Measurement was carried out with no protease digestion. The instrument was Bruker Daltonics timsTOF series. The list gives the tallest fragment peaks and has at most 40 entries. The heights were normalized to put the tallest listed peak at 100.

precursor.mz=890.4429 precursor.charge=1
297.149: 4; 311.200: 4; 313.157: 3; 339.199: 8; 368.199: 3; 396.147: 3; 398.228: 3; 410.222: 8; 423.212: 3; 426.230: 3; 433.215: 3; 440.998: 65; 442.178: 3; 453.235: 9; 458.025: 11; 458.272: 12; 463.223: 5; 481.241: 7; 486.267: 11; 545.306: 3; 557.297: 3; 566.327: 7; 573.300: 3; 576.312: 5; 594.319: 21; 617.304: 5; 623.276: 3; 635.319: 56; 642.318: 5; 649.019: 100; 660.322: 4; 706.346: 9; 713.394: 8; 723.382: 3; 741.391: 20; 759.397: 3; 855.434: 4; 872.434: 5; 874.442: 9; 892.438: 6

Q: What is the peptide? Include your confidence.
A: SPAPGALFM
Certainty: 0.99

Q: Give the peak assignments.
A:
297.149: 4 none; 311.200: 4 none; 313.157: 3 none; 339.199: 8 internal PGAL; 368.199: 3 none; 396.147: 3 none; 398.228: 3 none; 410.222: 8 y3; 423.212: 3 none; 426.230: 3 none; 433.215: 3 none; 440.998: 65 none; 442.178: 3 none; 453.235: 9 none; 458.025: 11 none; 458.272: 12 none; 463.223: 5 b6-H2O; 481.241: 7 b6; 486.267: 11 internal PGALF; 545.306: 3 none; 557.297: 3 none; 566.327: 7 a7; 573.300: 3 none; 576.312: 5 b7-H2O; 594.319: 21 b7; 617.304: 5 none; 623.276: 3 none; 635.319: 56 y6; 642.318: 5 none; 649.019: 100 none; 660.322: 4 none; 706.346: 9 y7; 713.394: 8 a8; 723.382: 3 b8-H2O; 741.391: 20 b8; 759.397: 3 none; 855.434: 4 none; 872.434: 5 precursor-H2O; 874.442: 9 none; 892.438: 6 none

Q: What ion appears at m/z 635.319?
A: The peak at m/z 635.319 is assigned to y6, which represents the last 6 residues (PGALFM), charge 1+.

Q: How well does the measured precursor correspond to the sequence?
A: The error is -1.3 ppm, given a calculated m/z of 890.4441.

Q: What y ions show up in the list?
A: y3, y6 and y7.

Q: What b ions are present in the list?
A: b6, b7 and b8.